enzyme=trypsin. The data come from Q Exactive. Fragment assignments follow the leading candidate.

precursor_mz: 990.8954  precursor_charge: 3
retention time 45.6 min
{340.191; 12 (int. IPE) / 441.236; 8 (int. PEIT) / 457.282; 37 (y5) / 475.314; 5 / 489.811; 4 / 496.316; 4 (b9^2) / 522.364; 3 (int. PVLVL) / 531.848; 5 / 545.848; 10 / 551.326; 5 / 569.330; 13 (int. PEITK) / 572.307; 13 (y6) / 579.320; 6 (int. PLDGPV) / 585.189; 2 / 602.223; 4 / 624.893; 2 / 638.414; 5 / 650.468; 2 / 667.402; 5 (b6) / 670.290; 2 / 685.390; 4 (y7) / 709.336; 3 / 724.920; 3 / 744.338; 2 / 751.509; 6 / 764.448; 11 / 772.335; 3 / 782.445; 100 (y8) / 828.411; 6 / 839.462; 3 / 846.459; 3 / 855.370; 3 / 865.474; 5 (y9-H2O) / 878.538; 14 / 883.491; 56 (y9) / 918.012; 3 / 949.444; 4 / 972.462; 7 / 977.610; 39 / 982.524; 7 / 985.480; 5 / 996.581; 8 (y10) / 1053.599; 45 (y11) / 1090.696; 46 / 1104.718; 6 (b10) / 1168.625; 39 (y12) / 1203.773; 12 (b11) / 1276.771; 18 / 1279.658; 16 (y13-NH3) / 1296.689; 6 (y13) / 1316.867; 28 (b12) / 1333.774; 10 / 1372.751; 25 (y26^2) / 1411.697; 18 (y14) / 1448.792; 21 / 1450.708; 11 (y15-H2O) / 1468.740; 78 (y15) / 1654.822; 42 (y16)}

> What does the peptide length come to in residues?
Length: 28 residues.

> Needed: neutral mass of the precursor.
From (m/z − 1.00728) × 3 we get 2969.664 Da.

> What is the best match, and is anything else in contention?
LIPEITKPVLVLWGDQDGLTPLDGPVGK
Chance of being right: 0.99

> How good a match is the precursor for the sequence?
With a calculated m/z of 990.8899, the error comes to +5.6 ppm.

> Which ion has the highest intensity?
The ion at m/z 782.445 is y8, corresponding to the last 8 residues (PLDGPVGK), charge 1+.

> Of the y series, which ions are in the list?
y5, y6, y7, y8, y9, y10, y11, y12, y13, y14, y15, y16 and y26.